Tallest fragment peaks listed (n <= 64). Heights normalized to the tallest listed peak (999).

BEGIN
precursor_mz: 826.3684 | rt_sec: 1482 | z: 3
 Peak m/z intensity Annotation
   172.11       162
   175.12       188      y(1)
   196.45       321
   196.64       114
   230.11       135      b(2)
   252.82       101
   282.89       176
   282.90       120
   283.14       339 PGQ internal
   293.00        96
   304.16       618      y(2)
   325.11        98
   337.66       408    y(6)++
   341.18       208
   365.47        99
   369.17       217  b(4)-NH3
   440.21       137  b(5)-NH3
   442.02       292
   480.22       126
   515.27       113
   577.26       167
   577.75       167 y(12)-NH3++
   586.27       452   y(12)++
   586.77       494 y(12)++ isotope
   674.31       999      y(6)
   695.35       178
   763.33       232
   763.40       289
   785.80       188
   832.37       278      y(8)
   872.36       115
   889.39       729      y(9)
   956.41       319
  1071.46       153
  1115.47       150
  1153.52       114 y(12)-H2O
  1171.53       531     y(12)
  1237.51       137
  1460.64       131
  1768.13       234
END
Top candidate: QTGVADQGSSSGGSSPGQGGTPGTDER (0.90)
Mods: none
Chemical formula: C95H153N33O45
Monoisotopic mass: 2476.0698 Da
Precursor error: +5.5 ppm
Intensity explained: 57%
Backbone bonds with an ion: 7 of 26
Organism: Sparus aurata
Observed mass: 2476.083 Da

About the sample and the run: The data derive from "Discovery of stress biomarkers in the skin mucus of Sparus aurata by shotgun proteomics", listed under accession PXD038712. Species: Sparus aurata. The sample: material: skin mucus; treatment: repeated net-handling. Protein cleavage by trypsin. Acquisition was done on Q Exactive.